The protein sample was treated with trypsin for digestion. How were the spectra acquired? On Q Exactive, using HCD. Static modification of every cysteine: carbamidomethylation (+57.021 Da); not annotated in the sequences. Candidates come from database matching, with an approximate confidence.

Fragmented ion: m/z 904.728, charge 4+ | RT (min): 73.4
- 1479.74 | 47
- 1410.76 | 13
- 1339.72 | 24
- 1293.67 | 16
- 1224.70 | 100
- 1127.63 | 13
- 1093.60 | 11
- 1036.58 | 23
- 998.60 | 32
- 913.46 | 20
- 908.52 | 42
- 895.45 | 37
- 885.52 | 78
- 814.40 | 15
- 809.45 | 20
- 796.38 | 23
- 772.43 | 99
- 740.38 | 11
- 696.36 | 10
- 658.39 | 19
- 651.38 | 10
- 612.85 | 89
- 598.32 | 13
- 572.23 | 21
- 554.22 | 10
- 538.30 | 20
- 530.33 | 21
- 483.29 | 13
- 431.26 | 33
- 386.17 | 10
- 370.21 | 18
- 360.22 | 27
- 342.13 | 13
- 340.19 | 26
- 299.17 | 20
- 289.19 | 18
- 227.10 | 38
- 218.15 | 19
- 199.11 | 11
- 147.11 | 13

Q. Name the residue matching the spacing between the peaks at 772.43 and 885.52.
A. Taking the difference yields 113.09, in agreement with leucine or isoleucine (L/I), residue mass 113.08.

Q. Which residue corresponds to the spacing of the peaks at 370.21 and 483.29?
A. A residue mass of 113.08, that of leucine or isoleucine (L/I), matches the observed gap of 113.08.

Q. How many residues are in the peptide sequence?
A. The peptide is 36 residues long.

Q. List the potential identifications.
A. VAQALDESVPAADKVNLVQGAEADPELINQVAAAAK
P(correct): 99%

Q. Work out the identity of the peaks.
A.
147.11 y1
199.11 internal PE-CO
218.15 y2
227.10 internal PE
289.19 y3
299.17 b3
340.19 internal PEL
342.13 internal DPE
360.22 y4
370.21 b4
386.17 internal QGAE
431.26 y5
483.29 b5
530.33 y6
598.32 b6
612.85 y12++
658.39 y7
772.43 y8
796.38 b8-H2O
814.40 b8
885.52 y9
895.45 b9-H2O
913.46 b9
998.60 y10
1127.63 y11
1224.70 y12
1339.72 y13
1410.76 y14
1479.74 b29++

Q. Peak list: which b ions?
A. b3, b4, b5, b6, b8, b9 and b29.

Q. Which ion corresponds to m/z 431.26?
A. The peak at m/z 431.26 belongs to y5, i.e. the last 5 residues (AAAAK), charge 1+.